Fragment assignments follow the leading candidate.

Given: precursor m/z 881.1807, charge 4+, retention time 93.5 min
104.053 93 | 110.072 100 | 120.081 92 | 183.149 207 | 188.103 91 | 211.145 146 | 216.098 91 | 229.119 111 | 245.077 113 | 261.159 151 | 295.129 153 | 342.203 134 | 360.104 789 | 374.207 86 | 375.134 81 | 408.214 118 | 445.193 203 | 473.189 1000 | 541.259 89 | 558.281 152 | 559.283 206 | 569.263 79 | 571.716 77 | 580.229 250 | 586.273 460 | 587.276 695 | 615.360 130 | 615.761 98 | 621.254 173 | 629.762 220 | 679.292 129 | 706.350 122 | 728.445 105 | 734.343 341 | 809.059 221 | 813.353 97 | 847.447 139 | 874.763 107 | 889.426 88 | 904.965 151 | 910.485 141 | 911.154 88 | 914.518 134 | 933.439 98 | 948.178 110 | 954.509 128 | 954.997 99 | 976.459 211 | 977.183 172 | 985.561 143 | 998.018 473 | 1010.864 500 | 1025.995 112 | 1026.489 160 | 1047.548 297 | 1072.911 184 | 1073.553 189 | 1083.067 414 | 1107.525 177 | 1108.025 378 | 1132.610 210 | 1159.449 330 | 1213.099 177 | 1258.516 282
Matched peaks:
* 110.072 = imm(H)
* 120.081 = imm(F)
* 571.716 = b10-NH3++
* 580.229 = b10++
* 615.360 = y5
* 621.254 = b11-NH3++
* 629.762 = b11++
* 679.292 = b12++
* 728.445 = y6
* 813.353 = b7
* 847.447 = y14++
* 904.965 = y15++
* 914.518 = y7
* 954.509 = y16++
* 985.561 = y8
* 998.018 = y17++
* 1047.548 = y18++
* 1083.067 = y19++
* 1132.610 = y20++
* 1159.449 = b10
* 1258.516 = b11
Best hit: ANEFHDVNCEVVAVSVDSHFSHLAWINTPRK
How sure: 90%
Not ruled out: none found
Molecular formula: C156H233N45O47S | Monoisotopic mass: 3520.6946 Da | Intensity explained: 31% | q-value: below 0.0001 | Source protein: Thioredoxin-dependent peroxide reductase, mitochondrial (Prdx3, P20108) | Position in protein: 120-150 | Species: Mus musculus | Observed mass: 3520.694 Da | Residues the ladder does not order: A1-V7, N8-E10, S18-L23, N27-K31

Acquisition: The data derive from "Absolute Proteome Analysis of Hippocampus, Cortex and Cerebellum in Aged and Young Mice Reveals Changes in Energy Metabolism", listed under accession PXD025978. Organism of origin: Mus musculus. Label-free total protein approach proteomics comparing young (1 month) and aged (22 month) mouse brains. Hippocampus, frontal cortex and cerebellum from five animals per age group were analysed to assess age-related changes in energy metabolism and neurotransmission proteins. Conditions of this sample: strain: C57BL/10J; extract: SDS lysate, MED FASP LysC and trypsin digest. Proteins were proteolysed with trypsin. Instrument = Q Exactive HF; fragmentation = HCD.